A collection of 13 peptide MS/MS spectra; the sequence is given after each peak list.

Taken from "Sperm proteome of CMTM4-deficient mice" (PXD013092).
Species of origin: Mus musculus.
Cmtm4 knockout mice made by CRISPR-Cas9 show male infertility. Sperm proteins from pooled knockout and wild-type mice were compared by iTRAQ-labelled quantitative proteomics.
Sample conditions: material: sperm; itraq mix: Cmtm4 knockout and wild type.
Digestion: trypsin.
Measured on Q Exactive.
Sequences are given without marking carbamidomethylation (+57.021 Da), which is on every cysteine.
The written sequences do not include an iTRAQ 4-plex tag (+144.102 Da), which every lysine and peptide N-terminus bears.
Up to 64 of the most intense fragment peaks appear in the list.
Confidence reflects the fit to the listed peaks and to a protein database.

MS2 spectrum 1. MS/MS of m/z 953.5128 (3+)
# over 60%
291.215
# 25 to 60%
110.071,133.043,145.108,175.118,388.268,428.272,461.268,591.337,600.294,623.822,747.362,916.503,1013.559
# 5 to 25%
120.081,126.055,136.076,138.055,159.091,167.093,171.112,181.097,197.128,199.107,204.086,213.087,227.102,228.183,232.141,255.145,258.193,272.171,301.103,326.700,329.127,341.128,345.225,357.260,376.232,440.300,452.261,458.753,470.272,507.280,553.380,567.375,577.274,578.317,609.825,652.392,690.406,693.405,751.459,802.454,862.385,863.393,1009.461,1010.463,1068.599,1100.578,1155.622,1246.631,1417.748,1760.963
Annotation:
m/z 110.071: imm(H)
m/z 120.081: imm(F)
m/z 133.043: imm(C(cam))
m/z 136.076: imm(Y)
m/z 145.108: tag ion
m/z 171.112: int(PT-CO)
m/z 181.097: int(PT-H2O)
m/z 199.107: int(PT)
m/z 227.102: int(PE)
m/z 258.193: b1
m/z 291.215: y1
m/z 326.700: b5²⁺
m/z 376.232: b6²⁺
m/z 428.272: y2
m/z 440.300: b3-H2O
m/z 458.753: y6²⁺
m/z 461.268: b8-H2O²⁺
m/z 470.272: b8²⁺
m/z 507.280: y7²⁺
m/z 591.337: y3
m/z 623.822: b10²⁺
m/z 652.392: b5
m/z 690.406: y4
m/z 751.459: b6
m/z 916.503: y6
m/z 1013.559: y7
m/z 1068.599: b9-H2O
m/z 1100.578: y8
m/z 1246.631: b10
Leading candidate: LLSHGVTSFCPTLVTSPPEVYHK as its M+1 isotope (confidence 0.99)
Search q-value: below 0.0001

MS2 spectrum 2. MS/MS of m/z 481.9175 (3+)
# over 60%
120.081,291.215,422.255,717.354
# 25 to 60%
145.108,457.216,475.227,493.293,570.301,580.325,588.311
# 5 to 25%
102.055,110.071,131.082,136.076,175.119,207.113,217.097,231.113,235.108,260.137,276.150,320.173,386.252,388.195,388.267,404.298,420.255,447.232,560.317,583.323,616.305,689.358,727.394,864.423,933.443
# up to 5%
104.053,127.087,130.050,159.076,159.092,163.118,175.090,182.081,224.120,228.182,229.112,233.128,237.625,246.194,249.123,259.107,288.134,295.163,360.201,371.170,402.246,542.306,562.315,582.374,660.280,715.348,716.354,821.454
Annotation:
m/z 102.055: imm(E)
m/z 104.053: imm(M)
m/z 120.081: imm(F)
m/z 131.082: int(SA-CO)
m/z 145.108: tag ion
m/z 159.076: int(SA)
m/z 207.113: int(FS-CO)
m/z 217.097: int(FS-H2O)
m/z 235.108: int(FS)
m/z 260.137: b1
m/z 291.215: y1
m/z 360.201: a2
m/z 371.170: b2-NH3
m/z 388.195: b2
m/z 422.255: y2
m/z 447.232: a3
m/z 457.216: b3-H2O
m/z 475.227: b3
m/z 493.293: y3
m/z 560.317: a4
m/z 562.315: y4-H2O
m/z 570.301: b4-H2O
m/z 580.325: y4
m/z 588.311: b4
m/z 689.358: a5
m/z 717.354: b5
m/z 727.394: y5
m/z 864.423: b6
m/z 933.443: b7-H2O
Leading candidate: N(deam)QSLEFSAMK (confidence 0.99)
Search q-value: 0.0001

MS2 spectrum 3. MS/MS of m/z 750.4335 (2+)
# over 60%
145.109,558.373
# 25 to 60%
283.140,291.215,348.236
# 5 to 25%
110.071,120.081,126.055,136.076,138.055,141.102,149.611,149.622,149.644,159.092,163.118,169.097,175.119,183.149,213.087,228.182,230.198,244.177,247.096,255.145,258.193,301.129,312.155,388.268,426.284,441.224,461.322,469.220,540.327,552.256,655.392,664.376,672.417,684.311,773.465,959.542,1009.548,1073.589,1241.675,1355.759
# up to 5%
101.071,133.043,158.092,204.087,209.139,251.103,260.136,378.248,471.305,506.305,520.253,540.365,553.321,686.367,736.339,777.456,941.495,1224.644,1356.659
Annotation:
m/z 141.102: int(PA-CO)
m/z 145.109: tag ion
m/z 159.092: imm(W)
m/z 169.097: int(PA)
m/z 230.198: a1
m/z 258.193: b1
m/z 283.140: int(PAN)
m/z 291.215: y1
m/z 301.129: int(NW)
m/z 348.236: y2
m/z 426.284: b3
m/z 461.322: y3
m/z 469.220: int(PANW)
m/z 540.327: b4
m/z 540.365: y4-H2O
m/z 558.373: y4
m/z 655.392: y5-NH3
m/z 672.417: y5
m/z 684.311: int(PANWTN)
m/z 773.465: y6
m/z 941.495: b7
m/z 959.542: y7
m/z 1073.589: y8
m/z 1224.644: y10-NH3
m/z 1241.675: y10
Leading candidate: IPANWTNPLGK as its M+1 isotope (confidence 0.99)
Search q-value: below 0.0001

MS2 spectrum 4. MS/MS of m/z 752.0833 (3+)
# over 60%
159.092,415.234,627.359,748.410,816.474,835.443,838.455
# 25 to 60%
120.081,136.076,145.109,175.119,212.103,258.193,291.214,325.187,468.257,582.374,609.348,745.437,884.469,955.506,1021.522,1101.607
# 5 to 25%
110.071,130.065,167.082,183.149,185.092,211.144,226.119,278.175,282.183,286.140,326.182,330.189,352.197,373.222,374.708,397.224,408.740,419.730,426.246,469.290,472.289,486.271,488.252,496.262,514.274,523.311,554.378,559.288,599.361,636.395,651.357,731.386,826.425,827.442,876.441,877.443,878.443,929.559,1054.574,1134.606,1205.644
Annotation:
m/z 145.109: tag ion
m/z 159.092: imm(W)
m/z 167.082: int(PS-H2O)
m/z 175.119: y1
m/z 183.149: int(LP-CO)
m/z 185.092: int(PS)
m/z 211.144: int(LP)
m/z 212.103: int(PN)
m/z 226.119: int(PQ)
m/z 282.183: int(PLA)
m/z 325.187: int(LPN)
m/z 326.182: y6²⁺
m/z 330.189: b2
m/z 352.197: y3-NH3
m/z 374.708: y7²⁺
m/z 426.246: y4
m/z 496.262: b4-H2O
m/z 514.274: b4
m/z 559.288: y10-NH3²⁺
m/z 599.361: a5
m/z 609.348: b5-H2O
m/z 627.359: b5
m/z 651.357: y6
m/z 731.386: y7-NH3
m/z 748.410: y7
m/z 835.443: y8
m/z 838.455: b7
m/z 1021.522: y9
m/z 1134.606: y10
m/z 1205.644: y11
Leading candidate: NAPSLPNPLALWSPPQGPPR as its M+1 isotope (confidence 0.99)
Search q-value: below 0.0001

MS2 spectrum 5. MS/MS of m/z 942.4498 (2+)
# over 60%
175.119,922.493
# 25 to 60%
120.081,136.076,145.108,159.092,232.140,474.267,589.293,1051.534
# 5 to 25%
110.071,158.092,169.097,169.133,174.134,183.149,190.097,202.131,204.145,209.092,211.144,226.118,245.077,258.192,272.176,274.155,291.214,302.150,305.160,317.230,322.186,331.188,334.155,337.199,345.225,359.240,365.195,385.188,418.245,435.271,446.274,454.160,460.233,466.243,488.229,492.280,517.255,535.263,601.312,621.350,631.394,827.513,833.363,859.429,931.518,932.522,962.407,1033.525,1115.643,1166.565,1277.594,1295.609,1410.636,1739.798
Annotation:
m/z 120.081: imm(F)
m/z 145.108: tag ion
m/z 158.092: y1-NH3
m/z 159.092: imm(W)
m/z 175.119: y1
m/z 204.145: a1
m/z 232.140: b1
m/z 245.077: int(EN(deam))
m/z 302.150: int(PGF)
m/z 305.160: y2-NH3
m/z 317.230: a2
m/z 322.186: y2
m/z 334.155: int(FW)
m/z 345.225: b2
m/z 418.245: y3-NH3
m/z 435.271: y3
m/z 446.274: a3
m/z 474.267: b3
m/z 488.229: int(PGFW)
m/z 589.293: b4
m/z 601.312: int(PGFWL)
m/z 621.350: y4
m/z 833.363: b6
m/z 922.493: y7
m/z 962.407: b7
m/z 1033.525: y8-H2O
m/z 1051.534: y8
m/z 1166.565: y9
m/z 1277.594: y10-H2O
m/z 1295.609: y10
m/z 1410.636: y11
Leading candidate: SLEN(deam)EDEPGFWLFR (confidence 0.99)
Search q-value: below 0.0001

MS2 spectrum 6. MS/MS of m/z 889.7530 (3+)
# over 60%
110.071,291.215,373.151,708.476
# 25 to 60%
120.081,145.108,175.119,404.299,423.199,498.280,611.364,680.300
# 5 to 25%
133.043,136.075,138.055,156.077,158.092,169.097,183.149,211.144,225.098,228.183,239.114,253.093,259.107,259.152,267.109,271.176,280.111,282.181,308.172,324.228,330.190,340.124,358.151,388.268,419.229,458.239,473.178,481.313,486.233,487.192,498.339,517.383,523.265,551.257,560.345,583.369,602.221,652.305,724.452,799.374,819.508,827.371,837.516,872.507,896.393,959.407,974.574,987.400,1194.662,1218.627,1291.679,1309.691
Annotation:
m/z 110.071: imm(H)
m/z 120.081: imm(F)
m/z 133.043: imm(C(cam))
m/z 136.075: imm(Y)
m/z 145.108: tag ion
m/z 158.092: y1-NH3
m/z 175.119: y1
m/z 183.149: int(PL-CO)
m/z 211.144: int(PL)
m/z 225.098: int(SH)
m/z 239.114: int(HE-CO)
m/z 253.093: int(HN(deam))
m/z 267.109: int(HE)
m/z 271.176: y2-NH3
m/z 308.172: b1
m/z 324.228: int(LPL)
m/z 340.124: int(SHN(deam))
m/z 358.151: int(GYH)
m/z 423.199: b2
m/z 473.178: int(HN(deam)GY)
m/z 481.313: y4-NH3
m/z 487.192: int(FSHN(deam))
m/z 498.339: y4
m/z 523.265: a3
m/z 551.257: b3
m/z 652.305: a4
m/z 680.300: b4
m/z 708.476: y6
m/z 799.374: a5
m/z 819.508: y7-H2O
m/z 827.371: b5
m/z 837.516: y7
m/z 959.407: a6
m/z 974.574: y8
m/z 987.400: b6
m/z 1194.662: y10
m/z 1291.679: y11-H2O
m/z 1309.691: y11
Leading candidate: YDQEFCFSHN(deam)GYHEPLPLLR (confidence 0.90)

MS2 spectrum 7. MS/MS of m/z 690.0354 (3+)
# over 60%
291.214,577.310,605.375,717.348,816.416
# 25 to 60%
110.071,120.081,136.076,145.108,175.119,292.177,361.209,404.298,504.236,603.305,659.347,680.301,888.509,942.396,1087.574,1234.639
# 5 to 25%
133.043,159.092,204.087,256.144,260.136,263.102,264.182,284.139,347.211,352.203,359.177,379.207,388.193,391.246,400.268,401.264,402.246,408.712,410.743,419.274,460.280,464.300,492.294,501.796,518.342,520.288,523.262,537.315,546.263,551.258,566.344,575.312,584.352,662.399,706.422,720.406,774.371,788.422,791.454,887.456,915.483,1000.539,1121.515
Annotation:
m/z 136.076: imm(Y)
m/z 145.108: tag ion
m/z 159.092: imm(W)
m/z 291.214: y1
m/z 404.298: y2
m/z 504.236: b3
m/z 518.342: y3
m/z 575.312: a4
m/z 603.305: b4
m/z 605.375: y4
m/z 717.348: b5
m/z 788.422: a6
m/z 791.454: y5
m/z 816.416: b6
m/z 888.509: y6
m/z 915.483: b7
Leading candidate: MNNVNVVYTPWSNLK as its M+1 isotope (confidence 0.99)
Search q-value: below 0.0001

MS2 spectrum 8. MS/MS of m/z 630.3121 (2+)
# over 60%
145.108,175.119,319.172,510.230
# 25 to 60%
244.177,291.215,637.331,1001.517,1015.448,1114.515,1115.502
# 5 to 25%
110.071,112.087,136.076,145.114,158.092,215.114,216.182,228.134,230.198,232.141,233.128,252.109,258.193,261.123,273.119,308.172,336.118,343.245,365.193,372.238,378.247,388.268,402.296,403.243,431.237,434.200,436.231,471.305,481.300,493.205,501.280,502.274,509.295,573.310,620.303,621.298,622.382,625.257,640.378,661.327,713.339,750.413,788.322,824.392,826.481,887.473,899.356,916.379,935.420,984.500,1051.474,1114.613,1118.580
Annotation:
m/z 112.087: imm(R-NH3)
m/z 136.076: imm(Y)
m/z 145.108: tag ion
m/z 158.092: y1-NH3
m/z 175.119: y1
m/z 216.182: a1
m/z 244.177: b1
m/z 273.119: y2-NH3
m/z 336.118: int(YDG)
m/z 343.245: b2
m/z 471.305: b3
m/z 493.205: y4-NH3
m/z 510.230: y4
m/z 621.298: prec-NH3²⁺
m/z 625.257: y5
m/z 788.322: y6
m/z 899.356: y7-NH3
m/z 916.379: y7
m/z 1015.448: y8
Leading candidate: VVQYDGYDR as its M+1 isotope (confidence 0.99)
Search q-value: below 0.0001

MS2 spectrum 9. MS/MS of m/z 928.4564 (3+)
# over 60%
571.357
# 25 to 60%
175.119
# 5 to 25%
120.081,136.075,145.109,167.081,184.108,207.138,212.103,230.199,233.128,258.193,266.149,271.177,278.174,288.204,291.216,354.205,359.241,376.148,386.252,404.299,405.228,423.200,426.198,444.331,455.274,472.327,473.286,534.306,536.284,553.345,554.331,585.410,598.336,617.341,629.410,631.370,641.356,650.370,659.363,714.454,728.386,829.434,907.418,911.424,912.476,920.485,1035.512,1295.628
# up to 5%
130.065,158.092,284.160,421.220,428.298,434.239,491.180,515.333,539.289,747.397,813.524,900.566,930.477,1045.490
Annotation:
m/z 136.075: imm(Y)
m/z 145.109: tag ion
m/z 158.092: y1-NH3
m/z 175.119: y1
m/z 184.108: int(NP-CO)
m/z 212.103: int(NP)
m/z 230.199: a1
m/z 258.193: b1
m/z 266.149: int(PSV-H2O)
m/z 271.177: y2-NH3
m/z 284.160: int(PSV)
m/z 288.204: y2
m/z 376.148: int(DPY)
m/z 386.252: b2
m/z 426.198: int(PNVD)
m/z 455.274: b3-H2O
m/z 473.286: b3
m/z 491.180: int(DPYD)
m/z 553.345: y5-H2O
m/z 554.331: y5-NH3
m/z 571.357: y5
m/z 631.370: a4
m/z 641.356: b4-H2O
m/z 659.363: b4
m/z 728.386: b5-H2O
m/z 829.434: b6-H2O
m/z 920.485: y8
m/z 930.477: b7-H2O
m/z 1035.512: y9
m/z 1295.628: y11
Leading candidate: IQSWSTTNPNVDPYDAYDPSVLR as its M+1 isotope (confidence 0.85)
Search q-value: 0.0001

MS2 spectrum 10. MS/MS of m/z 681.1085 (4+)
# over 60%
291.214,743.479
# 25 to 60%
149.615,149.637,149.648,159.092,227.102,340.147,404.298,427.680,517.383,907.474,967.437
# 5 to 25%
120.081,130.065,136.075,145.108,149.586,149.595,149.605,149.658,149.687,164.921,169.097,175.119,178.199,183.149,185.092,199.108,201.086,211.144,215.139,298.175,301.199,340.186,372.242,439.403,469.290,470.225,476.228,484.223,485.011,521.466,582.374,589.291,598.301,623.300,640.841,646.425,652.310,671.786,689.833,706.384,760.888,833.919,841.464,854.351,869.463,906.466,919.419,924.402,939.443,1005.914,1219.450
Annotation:
m/z 145.108: tag ion
m/z 159.092: imm(W)
m/z 183.149: int(IP-CO)
m/z 199.108: int(TP)
m/z 201.086: int(AE)
m/z 211.144: int(IP)
m/z 215.139: int(LT)
m/z 227.102: int(PE)
m/z 291.214: y1
m/z 298.175: int(PLS)
m/z 340.186: int(PEL)
m/z 372.242: y5²⁺
m/z 404.298: y2
m/z 427.680: b5²⁺
m/z 484.223: b6²⁺
m/z 517.383: y3
m/z 589.291: b8²⁺
m/z 598.301: int(PLSNW)
m/z 640.841: b10-H3PO4²⁺
m/z 646.425: y4
m/z 689.833: b10²⁺
m/z 743.479: y5
m/z 833.919: b13-H3PO4²⁺
m/z 854.351: b5
m/z 869.463: b6-H3PO4
m/z 939.443: b14²⁺
m/z 967.437: b6
Leading candidate: ERS(ph)EQIPLSNWAELTPELLK (confidence 0.95)
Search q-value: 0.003

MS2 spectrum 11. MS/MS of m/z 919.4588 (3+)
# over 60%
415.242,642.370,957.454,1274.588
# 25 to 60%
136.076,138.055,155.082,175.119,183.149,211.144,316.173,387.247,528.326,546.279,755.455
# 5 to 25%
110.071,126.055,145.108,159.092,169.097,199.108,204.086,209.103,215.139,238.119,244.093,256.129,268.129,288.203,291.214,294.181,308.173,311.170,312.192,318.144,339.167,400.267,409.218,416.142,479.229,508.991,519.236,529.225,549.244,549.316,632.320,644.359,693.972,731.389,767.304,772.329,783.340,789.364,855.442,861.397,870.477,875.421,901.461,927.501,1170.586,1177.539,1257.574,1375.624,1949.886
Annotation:
m/z 110.071: imm(H)
m/z 136.076: imm(Y)
m/z 145.108: tag ion
m/z 155.082: int(PG)
m/z 169.097: int(PA)
m/z 175.119: y1
m/z 183.149: int(PL-CO)
m/z 199.108: int(TP)
m/z 209.103: int(HA)
m/z 211.144: int(PL)
m/z 215.139: int(LT)
m/z 238.119: int(TPG-H2O)
m/z 244.093: int(NE)
m/z 256.129: int(TPG)
m/z 294.181: int(PLT-H2O)
m/z 312.192: int(PLT)
m/z 316.173: b2
m/z 318.144: int(PGY)
m/z 387.247: a3
m/z 409.218: y3
m/z 415.242: b3
m/z 479.229: y8²⁺
m/z 528.326: b4
m/z 546.279: y4
m/z 549.244: int(PANEH)
m/z 642.370: b5
m/z 755.455: b6
m/z 772.329: y6-NH3
m/z 789.364: y6
m/z 870.477: b7
m/z 927.501: b8
m/z 957.454: y8
m/z 1170.586: b11
m/z 1177.539: y10
m/z 1257.574: y11-NH3
m/z 1274.588: y11
m/z 1375.624: y12
Leading candidate: GNVLNLN(deam)GAGDPLTPGYPANEHAYR as its M+1 isotope (confidence 0.90)

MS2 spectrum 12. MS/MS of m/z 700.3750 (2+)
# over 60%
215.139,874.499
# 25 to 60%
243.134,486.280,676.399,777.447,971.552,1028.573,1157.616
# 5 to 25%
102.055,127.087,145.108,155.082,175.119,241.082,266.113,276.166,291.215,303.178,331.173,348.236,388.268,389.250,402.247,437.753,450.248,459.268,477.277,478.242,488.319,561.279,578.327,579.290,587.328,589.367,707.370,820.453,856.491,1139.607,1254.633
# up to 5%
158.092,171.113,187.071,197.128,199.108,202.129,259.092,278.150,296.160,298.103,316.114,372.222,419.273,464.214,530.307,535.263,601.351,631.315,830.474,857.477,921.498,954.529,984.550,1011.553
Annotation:
m/z 102.055: imm(E)
m/z 145.108: tag ion
m/z 202.129: b1
m/z 291.215: y1
m/z 303.178: a2
m/z 331.173: b2
m/z 348.236: y2
m/z 450.248: a3
m/z 459.268: y3-H2O
m/z 477.277: y3
m/z 478.242: b3
m/z 561.279: b4-H2O
m/z 578.327: y4
m/z 579.290: b4
m/z 707.370: y5
m/z 820.453: y6
m/z 921.498: y7
Leading candidate: GEFTIETEGK as its M+1 isotope (confidence 0.99)
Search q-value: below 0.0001

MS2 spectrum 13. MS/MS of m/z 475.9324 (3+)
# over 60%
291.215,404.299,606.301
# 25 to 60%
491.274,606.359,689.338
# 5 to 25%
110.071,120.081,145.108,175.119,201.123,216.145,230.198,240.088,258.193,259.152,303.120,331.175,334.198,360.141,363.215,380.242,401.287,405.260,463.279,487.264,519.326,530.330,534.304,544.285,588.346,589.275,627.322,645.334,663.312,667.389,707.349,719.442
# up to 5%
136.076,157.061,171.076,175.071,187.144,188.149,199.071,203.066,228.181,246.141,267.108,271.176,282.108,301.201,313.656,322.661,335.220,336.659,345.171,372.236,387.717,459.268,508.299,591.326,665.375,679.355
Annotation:
m/z 120.081: imm(F)
m/z 145.108: tag ion
m/z 175.071: int(SD-CO)
m/z 188.149: a1
m/z 201.123: int(LS)
m/z 203.066: int(SD)
m/z 216.145: b1
m/z 291.215: y1
m/z 335.220: a2
m/z 363.215: b2
m/z 404.299: y2
m/z 463.279: a3
m/z 491.274: b3
m/z 519.326: y3
m/z 588.346: y4-H2O
m/z 589.275: b4-NH3
m/z 606.301: b4
m/z 606.359: y4
m/z 679.355: a5
m/z 689.338: b5-H2O
m/z 707.349: b5
m/z 719.442: y5
Leading candidate: AFQN(deam)TLSDLK (confidence 0.99)
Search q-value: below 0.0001